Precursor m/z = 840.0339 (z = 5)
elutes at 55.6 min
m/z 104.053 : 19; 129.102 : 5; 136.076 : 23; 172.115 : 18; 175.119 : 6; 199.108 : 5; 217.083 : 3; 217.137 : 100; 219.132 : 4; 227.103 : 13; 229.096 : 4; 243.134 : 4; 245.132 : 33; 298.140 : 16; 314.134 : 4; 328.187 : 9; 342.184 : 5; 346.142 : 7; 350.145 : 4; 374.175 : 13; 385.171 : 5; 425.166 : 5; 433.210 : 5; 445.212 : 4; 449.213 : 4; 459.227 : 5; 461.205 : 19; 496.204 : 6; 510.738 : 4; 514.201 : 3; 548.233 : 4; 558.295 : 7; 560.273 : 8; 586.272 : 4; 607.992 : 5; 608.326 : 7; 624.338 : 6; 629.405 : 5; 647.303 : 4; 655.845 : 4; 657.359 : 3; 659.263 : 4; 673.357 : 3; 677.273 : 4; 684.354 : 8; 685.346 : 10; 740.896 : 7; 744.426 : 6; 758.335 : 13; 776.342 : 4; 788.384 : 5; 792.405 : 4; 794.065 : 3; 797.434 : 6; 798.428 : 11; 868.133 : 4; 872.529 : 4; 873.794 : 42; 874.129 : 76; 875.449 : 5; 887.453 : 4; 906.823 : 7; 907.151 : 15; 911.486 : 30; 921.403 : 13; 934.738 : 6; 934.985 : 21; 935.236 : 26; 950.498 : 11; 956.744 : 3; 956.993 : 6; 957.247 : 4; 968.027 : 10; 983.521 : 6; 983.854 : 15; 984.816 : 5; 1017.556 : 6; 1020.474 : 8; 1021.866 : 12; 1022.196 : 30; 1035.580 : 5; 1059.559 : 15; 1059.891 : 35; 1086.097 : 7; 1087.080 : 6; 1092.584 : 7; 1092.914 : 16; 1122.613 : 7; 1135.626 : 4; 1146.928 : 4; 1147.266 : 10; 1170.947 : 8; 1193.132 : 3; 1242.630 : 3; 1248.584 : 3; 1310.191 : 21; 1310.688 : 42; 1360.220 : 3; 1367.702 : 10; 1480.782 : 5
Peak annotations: 104.053 -> imm(M); 136.076 -> imm(Y); 175.119 -> y1; 199.108 -> internal PE-28; 217.083 -> internal ES; 217.137 -> a2; 227.103 -> internal PE; 243.134 -> internal IE; 245.132 -> b2; 298.140 -> internal PEA; 314.134 -> internal ESP; 328.187 -> internal VLD; 342.184 -> internal LPM; 346.142 -> internal DVM; 350.145 -> internal PHD; 374.175 -> b3; 385.171 -> internal SPEA; 433.210 -> a4; 445.212 -> internal DVMV; 449.213 -> internal VPHD; 459.227 -> internal LDVM; 461.205 -> b4; 560.273 -> internal PEAYV; 586.272 -> internal PHDVH; 607.992 -> y16^3+; 608.326 -> y16^3+ 13C; 629.405 -> y5; 655.845 -> y11^2+; 673.357 -> internal PEAYVL; 684.354 -> y12^2+; 685.346 -> internal PHDVHV; 740.896 -> y13^2+; 744.426 -> y6; 758.335 -> b7; 792.405 -> b21^3+; 797.434 -> y14^2+; 872.529 -> y7; 873.794 -> y23^3+; 874.129 -> y23^3+ 13C; 906.823 -> y24^3+; 907.151 -> y24^3+ 13C; 911.486 -> y16^2+; 921.403 -> b8; 950.498 -> y25^3+; 968.027 -> y17^2+; 983.521 -> y26^3+; 983.854 -> y26^3+ 13C; 1017.556 -> y18^2+; 1020.474 -> b9; 1021.866 -> y27^3+; 1022.196 -> y27^3+ 13C; 1035.580 -> y8; 1059.559 -> y28^3+; 1059.891 -> y28^3+ 13C; 1086.097 -> y19^2+; 1092.584 -> y29^3+; 1092.914 -> y29^3+ 13C; 1122.613 -> y9; 1135.626 -> y20^2+; 1146.928 -> y30^3+; 1147.266 -> y30^3+ 13C; 1193.132 -> y21^2+; 1248.584 -> b11; 1310.191 -> y23^2+; 1310.688 -> y11; 1367.702 -> y12; 1480.782 -> y13
Interpretation: MIESPEAYVLDVMVPHDVHVLPMILGGMSYKDVILER
Assignment confidence: 0.99
Modifications: none
Calculated mass: 4195.1230 Da
Matched intensity: 81%
Bond coverage: 27 of 36
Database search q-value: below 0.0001
Organism: Akkermansia muciniphila
Order not fixed by the main ion series: M1-I2, P5-A7, P15-H16, P22-M23, G27-M28, V33-E36

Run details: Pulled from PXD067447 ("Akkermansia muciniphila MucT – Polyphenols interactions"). Organism of origin: Akkermansia muciniphila ATCC BAA-835. Recorded for this sample: strain: MucT (ATCC BAA-835); material: cells; medium: basal medium; treatment: vehicle control; time: 21 h. Proteins were digested with trypsin. Data were collected with HCD fragmentation on Orbitrap Exploris 480.